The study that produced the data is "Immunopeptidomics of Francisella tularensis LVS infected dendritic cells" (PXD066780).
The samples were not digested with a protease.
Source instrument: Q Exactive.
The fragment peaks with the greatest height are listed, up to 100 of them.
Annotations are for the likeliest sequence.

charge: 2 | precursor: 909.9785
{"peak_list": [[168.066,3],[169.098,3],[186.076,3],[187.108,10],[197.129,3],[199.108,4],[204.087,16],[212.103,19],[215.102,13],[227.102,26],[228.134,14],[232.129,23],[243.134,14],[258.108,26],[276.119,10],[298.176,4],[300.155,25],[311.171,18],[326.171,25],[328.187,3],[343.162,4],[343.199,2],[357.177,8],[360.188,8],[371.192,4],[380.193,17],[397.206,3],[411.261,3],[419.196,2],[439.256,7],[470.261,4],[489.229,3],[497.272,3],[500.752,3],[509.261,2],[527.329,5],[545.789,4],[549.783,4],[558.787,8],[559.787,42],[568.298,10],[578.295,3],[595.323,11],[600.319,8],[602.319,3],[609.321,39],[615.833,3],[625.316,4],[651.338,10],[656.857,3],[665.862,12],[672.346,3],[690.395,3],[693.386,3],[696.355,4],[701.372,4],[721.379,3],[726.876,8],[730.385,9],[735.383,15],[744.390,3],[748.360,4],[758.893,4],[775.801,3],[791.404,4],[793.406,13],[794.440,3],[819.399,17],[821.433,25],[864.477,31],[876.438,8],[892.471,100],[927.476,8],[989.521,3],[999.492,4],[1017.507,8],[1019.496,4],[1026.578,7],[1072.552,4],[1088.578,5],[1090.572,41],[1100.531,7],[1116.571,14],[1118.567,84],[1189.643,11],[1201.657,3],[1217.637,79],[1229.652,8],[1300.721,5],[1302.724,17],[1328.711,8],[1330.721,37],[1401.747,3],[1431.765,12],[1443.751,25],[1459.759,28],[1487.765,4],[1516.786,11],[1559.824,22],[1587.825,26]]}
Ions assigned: 232.129 y2; 360.188 y4; 489.229 y5; 602.319 y6; 927.476 y9; 527.329 b5; 690.395 b6; 821.433 b7; 892.471 b8; 989.521 b9; 1118.567 b10; 559.787 b10 2+; 1217.637 b11; 609.321 b11 2+; 1330.721 b12; 665.862 b12 2+; 1459.759 b13; 730.385 b13 2+; 1516.786 b14; 758.893 b14 2+; 1587.825 b15; 215.102 y2-NH3; 343.162 y4-NH3; 600.319 b11-H2O 2+; 656.857 b12-H2O 2+; 721.379 b13-H2O 2+; 864.477 a8; 1090.572 a10; 1189.643 a11; 1302.724 a12; 1431.765 a13; 1559.824 a15; 169.098 internal AP; 199.108 internal PE-CO; 227.102 internal PE; 228.134 internal GAV; 243.134 internal LE; 258.108 internal EGA; 300.155 internal LEG; 326.171 internal PEV; 357.177 internal EGAV; 371.192 internal LEGA; 397.206 internal APEV; 439.256 internal PEVL; 568.298 internal PEVLE; 625.316 internal PEVLEG
Best hit: VGTIRYMAPEVLEGAVN
Est. probability: 0.99
Mods: none; Monoisotopic mass: 1817.9346 Da; Source protein: Bone morphogenetic protein receptor type-2 (Bmpr2, O35607)